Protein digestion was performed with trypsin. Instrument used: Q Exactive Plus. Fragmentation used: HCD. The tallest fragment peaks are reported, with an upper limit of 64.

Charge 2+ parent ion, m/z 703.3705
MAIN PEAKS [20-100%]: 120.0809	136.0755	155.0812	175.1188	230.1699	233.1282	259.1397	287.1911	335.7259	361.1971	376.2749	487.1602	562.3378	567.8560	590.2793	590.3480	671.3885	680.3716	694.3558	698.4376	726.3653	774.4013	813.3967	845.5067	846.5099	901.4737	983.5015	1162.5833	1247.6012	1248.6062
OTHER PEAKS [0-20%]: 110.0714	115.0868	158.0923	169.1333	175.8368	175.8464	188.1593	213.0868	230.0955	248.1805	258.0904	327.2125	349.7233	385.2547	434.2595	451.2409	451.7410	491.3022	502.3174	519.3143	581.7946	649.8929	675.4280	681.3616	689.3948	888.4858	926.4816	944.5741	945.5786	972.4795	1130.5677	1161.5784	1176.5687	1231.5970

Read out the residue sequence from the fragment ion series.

The precursor has m/z 703.3705 and charge 2+, which gives a neutral mass of 1404.726 Da.

Reading from the C-terminal end, the y series starts at water plus a proton (19.018):
y1 175.1188: +156.1010 = R
y? 680.3716: +505.2528 = a gap of unknown composition
y? 972.4795: +292.1079 = tentatively E + Y, order unknown
Delta mass, final y ion to intact peptide (MH+): 433.25 = tentatively F + G, after taking off the terminal +229.16, order unknown

b ions in order from the N-terminus, measured from a proton (1.007):
b1 287.1911: +286.1838 = G with the terminal +229.16
b2 434.2595: +147.0684 = F
b4 726.3653: +292.1058 = tentatively E + Y, order unknown
b5 813.3967: +87.0314 = S
b6 926.4816: +113.0849 = L/I
b7 983.5015: +57.0199 = G
b8 1130.5677: +147.0662 = F
Subtracting water and the last b ion from MH+: 257.16 = tentatively R + T, order unknown

From b 1130.5677, y 175.1188 and the neutral mass: 101.05 = T

That gives [TMT6plex]-GF<292.1058>SLGFTR; these steps do not settle the rest. L stands for leucine or isoleucine, which have the same mass.

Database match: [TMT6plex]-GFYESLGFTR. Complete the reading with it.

Gap 292.1058 -> YE (292.106)
Peptide mass: 1404.724 Da (calculated).

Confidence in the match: very strong, 99%
Peak identities: 120.0809 (imm F), 136.0755 (imm Y), 158.0923 (y1-NH3), 175.1188 (y1), 230.1699 (intact tag), 259.1397 (y2-NH3), 287.1911 (b1), 434.2595 (b2), 680.3716 (y6), 726.3653 (b4), 813.3967 (b5), 926.4816 (b6), 972.4795 (y8), 983.5015 (b7), 1130.5677 (b8)
Likely co-fragmented peptide: [TMT6plex]-EAC[Carbamidomethyl]LALGPYPDVQTVSR (3+, m/z 702.37): 590.2793 (b3), 689.3948 (y6), 774.4013 (b5), 901.4737 (y8)